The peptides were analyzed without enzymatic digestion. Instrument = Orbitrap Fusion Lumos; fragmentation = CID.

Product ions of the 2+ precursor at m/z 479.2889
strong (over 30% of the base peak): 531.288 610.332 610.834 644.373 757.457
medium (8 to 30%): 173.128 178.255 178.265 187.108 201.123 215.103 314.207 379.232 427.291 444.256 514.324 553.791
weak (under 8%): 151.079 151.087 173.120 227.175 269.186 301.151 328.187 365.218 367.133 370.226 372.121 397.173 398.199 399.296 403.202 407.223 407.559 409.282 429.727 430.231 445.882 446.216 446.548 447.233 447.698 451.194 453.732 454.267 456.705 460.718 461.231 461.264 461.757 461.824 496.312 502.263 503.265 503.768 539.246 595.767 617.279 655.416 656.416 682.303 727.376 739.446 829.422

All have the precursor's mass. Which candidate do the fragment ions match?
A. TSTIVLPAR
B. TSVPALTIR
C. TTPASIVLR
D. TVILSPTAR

Best fit: D

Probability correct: 98%
Labelled peaks:
a2	173.13
b2	201.12
internal IL	227.18
b3	314.21
y7-18^2+	370.23
y7^2+	379.23
a4	399.30
b4-18	409.28
b4	427.29
y4	444.26
b5-18	496.31
b5	514.32
y5	531.29
y6	644.37
y7-18	739.45
y7	757.46